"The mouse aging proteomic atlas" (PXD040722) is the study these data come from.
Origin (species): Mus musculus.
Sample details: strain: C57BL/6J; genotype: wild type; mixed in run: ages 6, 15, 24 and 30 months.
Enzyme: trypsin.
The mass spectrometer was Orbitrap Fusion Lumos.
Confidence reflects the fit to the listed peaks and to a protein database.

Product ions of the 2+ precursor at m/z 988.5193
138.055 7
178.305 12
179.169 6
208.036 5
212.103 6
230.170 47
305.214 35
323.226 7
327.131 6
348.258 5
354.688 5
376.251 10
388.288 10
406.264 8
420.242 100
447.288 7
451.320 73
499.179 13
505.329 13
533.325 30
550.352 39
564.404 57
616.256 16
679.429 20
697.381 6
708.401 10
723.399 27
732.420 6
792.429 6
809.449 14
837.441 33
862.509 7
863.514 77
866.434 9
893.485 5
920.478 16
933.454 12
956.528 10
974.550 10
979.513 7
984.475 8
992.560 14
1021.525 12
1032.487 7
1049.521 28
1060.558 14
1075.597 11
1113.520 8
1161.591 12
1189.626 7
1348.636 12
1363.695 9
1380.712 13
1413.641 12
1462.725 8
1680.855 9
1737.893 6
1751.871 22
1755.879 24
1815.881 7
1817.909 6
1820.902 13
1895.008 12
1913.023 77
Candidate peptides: {"[TMTpro]-DIW[Trp->Kynurenin]NM[Oxidation]EPSDLK[TMTpro]": "90%"}
Modifications: a TMTpro tag on the N-terminus, oxidation to kynurenine on W3, oxidation on M5 and a TMTpro tag on K11 | Elemental formula: C74[13C]14H140N16[15N]4O28S | Mass error: +1.1 ppm | Share of listed intensity explained: 52% | Bond coverage: 9 of 10 | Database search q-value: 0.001 | Protein: Glycogen phosphorylase, liver form (Pygl, Q9ET01) | Position in protein: 824-834 | Species: Mus musculus
Marked peaks: 420.242 -> b1 | 863.514 -> y5 | 451.320 -> y1 | 564.404 -> y2 | 305.214 -> tag ion | 837.441 -> b4 | 533.325 -> b2 | 1049.521 -> b6-CH4SO | 723.399 -> b3 | 679.429 -> y3 | 920.478 -> b5-CH4SO | 992.560 -> y6 | 809.449 -> a4 | 505.329 -> a2 | 1348.636 -> b9-CH4SO | 1075.597 -> y7-CH4SO | 974.550 -> y6-H2O | 984.475 -> b5 | 1113.520 -> b6 | 979.513 -> precursor-H2O 2+